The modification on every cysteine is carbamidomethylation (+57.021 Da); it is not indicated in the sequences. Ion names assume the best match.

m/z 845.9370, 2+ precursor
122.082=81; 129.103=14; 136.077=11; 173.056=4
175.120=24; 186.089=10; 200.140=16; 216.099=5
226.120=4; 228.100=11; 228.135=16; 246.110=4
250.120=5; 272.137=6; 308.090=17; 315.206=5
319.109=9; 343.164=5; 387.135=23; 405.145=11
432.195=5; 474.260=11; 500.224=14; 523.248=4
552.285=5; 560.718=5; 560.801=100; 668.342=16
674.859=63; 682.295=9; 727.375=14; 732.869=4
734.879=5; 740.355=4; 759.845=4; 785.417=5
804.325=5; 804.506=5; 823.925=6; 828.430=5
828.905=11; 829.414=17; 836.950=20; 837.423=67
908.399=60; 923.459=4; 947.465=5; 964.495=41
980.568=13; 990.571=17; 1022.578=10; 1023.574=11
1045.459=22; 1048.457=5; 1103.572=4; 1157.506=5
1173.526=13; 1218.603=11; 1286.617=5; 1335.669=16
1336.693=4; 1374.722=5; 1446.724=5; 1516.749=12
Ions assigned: 136.077: imm(Y), 175.120: y1, 200.140: a2, 216.099: int TN, 228.135: b2, 272.137: y2-NH3, 343.164: b3, 552.285: y9-NH3^2, 560.801: y9^2, 674.859: y11^2, 727.375: b6, 837.423: p-NH3^2, 947.465: y8-NH3, 964.495: y8, 1103.572: y9-NH3, 1218.603: y10-NH3, 1516.749: b13
Plausible peptides:
1) NLDIDRPSYTNLNR: 90%
Theoretical neutral mass: 1689.8434 Da
Error: +9.5 ppm
Explained intensity: 42%
Bonds covered: 5 of 13
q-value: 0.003
Species: Ixodes scapularis

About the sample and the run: The study's record names Ixodes scapularis and Oryctolagus cuniculus. Sample details: extract: urea protein extract, trypsin digest. Digestion: trypsin. Mass spectrometer: Q Exactive HF.